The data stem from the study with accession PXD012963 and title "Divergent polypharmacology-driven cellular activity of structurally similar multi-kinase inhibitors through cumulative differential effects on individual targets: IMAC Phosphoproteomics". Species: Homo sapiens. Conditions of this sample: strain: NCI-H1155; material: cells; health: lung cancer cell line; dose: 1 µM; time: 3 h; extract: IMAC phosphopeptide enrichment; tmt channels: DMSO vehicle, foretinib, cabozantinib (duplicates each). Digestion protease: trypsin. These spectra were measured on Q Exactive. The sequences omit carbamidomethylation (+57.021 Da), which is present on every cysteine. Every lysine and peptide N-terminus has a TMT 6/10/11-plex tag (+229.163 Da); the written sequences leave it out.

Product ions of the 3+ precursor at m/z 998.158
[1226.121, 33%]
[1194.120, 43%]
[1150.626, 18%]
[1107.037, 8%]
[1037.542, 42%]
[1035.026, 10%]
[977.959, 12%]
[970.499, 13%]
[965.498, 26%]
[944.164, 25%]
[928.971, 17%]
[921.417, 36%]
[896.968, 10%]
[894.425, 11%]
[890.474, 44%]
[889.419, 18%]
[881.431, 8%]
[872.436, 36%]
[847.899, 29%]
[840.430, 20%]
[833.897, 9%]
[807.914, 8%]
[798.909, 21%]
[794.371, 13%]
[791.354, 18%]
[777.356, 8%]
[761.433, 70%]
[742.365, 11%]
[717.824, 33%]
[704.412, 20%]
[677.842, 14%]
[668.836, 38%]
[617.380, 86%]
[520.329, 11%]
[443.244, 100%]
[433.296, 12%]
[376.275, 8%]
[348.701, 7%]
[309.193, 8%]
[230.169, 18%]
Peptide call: SGS[Phospho]PRPTEPTDFLM[Oxidation]LFEGSPSGK picked at isotope +1 (confidence 0.90) / S[Phospho]GSPRPTEPTDFLM[Oxidation]LFEGSPSGK picked at isotope +1 (confidence 0.10)
Positional isomers that this scan does not fully resolve.
Chemical formula: C123[13C]8H206N29[15N]2O44PS; Calculated monoisotopic mass: 2990.4502 Da; Cleavages seen: 14 of 22; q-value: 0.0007; Taxon: Homo sapiens; Observed mass: 2991.452 Da (M+1 peak); Order not shown by the fragments: S1-S3, P4-R5, P6-D11
Identified fragments (best match):
b3-H3PO4	443.244
y4	617.380
y6	761.433
y7	890.474
y20-CH4SO++	1194.120
y8	1037.542
b11-H3PO4++	668.836
b14-H3PO4++	872.436
b14++	921.417
y20++	1226.121
b11++	717.824
b13++	847.899
b13-H3PO4++	798.909
y5	704.412
y9	1150.626
b12++	791.354
whole tag	230.169
b15-H3PO4++	928.971
b5	794.371
b15++	977.959
y2	433.296
b12-H3PO4++	742.365
y3	520.329
y1	376.275
y4++	309.193
b5-H3PO4++	348.701